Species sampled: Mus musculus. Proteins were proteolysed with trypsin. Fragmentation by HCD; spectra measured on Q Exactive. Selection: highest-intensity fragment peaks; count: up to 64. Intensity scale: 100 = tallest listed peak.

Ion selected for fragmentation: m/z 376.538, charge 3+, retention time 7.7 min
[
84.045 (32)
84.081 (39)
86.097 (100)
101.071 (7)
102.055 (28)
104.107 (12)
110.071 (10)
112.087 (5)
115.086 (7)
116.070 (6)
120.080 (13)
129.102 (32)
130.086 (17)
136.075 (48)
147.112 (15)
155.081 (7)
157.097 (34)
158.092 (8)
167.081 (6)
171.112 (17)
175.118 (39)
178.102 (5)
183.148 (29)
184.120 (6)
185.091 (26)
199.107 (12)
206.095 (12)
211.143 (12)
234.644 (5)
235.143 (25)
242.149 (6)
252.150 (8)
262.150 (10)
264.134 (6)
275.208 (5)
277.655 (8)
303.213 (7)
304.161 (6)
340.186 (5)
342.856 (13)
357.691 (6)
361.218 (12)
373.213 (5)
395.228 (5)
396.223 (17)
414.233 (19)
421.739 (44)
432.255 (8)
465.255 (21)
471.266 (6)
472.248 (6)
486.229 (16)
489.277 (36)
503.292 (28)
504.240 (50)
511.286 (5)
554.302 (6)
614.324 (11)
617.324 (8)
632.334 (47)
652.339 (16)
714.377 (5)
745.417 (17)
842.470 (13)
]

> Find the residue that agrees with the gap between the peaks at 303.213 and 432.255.
A difference of 129.042 is observed; it matches glutamate (E), residue mass 129.043.

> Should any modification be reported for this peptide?
Modifications to report: none.

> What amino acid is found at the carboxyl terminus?
Lysine, i.e. K.

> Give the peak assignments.
84.045 is Imm-E-H2O, 84.081 is Imm-K-NH3, 86.097 is Imm-L/I, 102.055 is Imm-E, 112.087 is Imm-R-NH3, 129.102 is y1-H2O, 130.086 is y1-NH3, 147.112 is y1, 171.112 is a2, 199.107 is b2, 252.150 is y4 2+, 303.213 is y2, 340.186 is PIE internal, 342.856 is y9 3+, 373.213 is y6 2+, 395.228 is PSPI internal, 421.739 is y7 2+, 432.255 is y3, 465.255 is y8 2+, 486.229 is EAER internal, 503.292 is y4, 614.324 is y5-H2O, 632.334 is y5, 745.417 is y6, 842.470 is y7

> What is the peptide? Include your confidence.
TPSPIEAERK [almost certain, 99%]